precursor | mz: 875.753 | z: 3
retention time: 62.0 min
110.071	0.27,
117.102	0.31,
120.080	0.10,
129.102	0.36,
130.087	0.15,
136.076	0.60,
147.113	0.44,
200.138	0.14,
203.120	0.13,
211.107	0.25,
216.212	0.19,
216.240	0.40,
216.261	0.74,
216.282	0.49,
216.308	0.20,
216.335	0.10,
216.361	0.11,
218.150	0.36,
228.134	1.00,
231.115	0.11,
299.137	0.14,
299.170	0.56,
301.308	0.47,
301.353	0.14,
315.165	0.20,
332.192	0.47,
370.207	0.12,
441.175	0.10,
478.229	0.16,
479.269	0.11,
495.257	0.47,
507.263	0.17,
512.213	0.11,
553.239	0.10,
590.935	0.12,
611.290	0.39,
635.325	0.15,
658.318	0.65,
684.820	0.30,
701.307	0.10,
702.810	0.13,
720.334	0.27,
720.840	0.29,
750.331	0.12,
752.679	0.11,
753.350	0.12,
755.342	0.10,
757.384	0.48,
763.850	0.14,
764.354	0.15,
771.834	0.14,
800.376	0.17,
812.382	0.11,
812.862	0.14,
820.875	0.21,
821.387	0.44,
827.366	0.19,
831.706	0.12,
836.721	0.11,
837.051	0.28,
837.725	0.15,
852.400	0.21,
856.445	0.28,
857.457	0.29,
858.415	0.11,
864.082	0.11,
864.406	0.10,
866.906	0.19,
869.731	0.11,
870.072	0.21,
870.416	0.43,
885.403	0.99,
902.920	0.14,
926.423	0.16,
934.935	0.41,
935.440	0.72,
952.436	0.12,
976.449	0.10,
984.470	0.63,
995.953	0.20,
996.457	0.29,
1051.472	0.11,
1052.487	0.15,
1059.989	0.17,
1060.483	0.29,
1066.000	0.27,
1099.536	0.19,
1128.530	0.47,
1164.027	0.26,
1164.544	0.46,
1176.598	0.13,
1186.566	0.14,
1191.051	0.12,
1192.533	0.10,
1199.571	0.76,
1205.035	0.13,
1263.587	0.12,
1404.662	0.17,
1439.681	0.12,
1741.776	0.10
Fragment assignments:
y1: 147.113
y2: 218.150
y3: 332.192
y4: 495.257
y5: 658.318
y6: 757.384
y7: 856.445
y9: 1099.536
y10: 1186.566
y12: 1404.662
y15++: 902.920
y16++: 995.953
y17++: 1059.989
y18++: 1128.530
y19++: 1164.027
y20++: 1199.571
y21++: 1263.587
b2: 228.134
b3: 299.170
b4: 370.207
b5: 507.263
b6: 635.325
b10++: 611.290
b11++: 684.820
b12: 1439.681
b12++: 720.334
b13++: 763.850
b14++: 820.875
b15++: 885.403
b16++: 934.935
b17++: 984.470
b18++: 1066.000
y1-H2O: 129.102
y1-NH3: 130.087
y3-NH3: 315.165
y4-NH3: 478.229
y17-NH3++: 1051.472
y20-NH3++: 1191.051
b2-NH3: 211.107
b13-NH3++: 755.342
b14-NH3++: 812.382
b16-NH3++: 926.423
a2: 200.138
a5: 479.269
prec-NH3+++: 870.072
int(YYN): 441.175
int(YYNA): 512.213
Imm-H: 110.071
Imm-F: 120.080
Imm-Y: 136.076
b12++ isotope: 720.840
b13++ isotope: 764.354
b16++ isotope: 935.440
y16++ isotope: 996.457
y17++ isotope: 1060.483
Ranking:
  VQAAHQWREDFASNEVVYYNAK - firm, 99%
Modified residues: none | Molecular formula: C118H169N33O36 | Monoisotopic mass: 2624.2408 Da | Matched intensity: 65% | Backbone bonds with an ion: 19 of 21 | Protein's organism: Mus musculus

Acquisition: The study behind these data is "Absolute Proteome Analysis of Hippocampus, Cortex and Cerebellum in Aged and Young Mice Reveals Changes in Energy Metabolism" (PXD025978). The sample material stems from Mus musculus. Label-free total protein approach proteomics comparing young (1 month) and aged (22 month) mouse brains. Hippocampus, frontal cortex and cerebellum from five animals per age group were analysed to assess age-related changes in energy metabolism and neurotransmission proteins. Sample details: strain: C57BL/10J; extract: SDS lysate, MED FASP LysC and trypsin digest. Enzymatic digestion was performed using trypsin. Instrument: Q Exactive HF; fragmentation: HCD.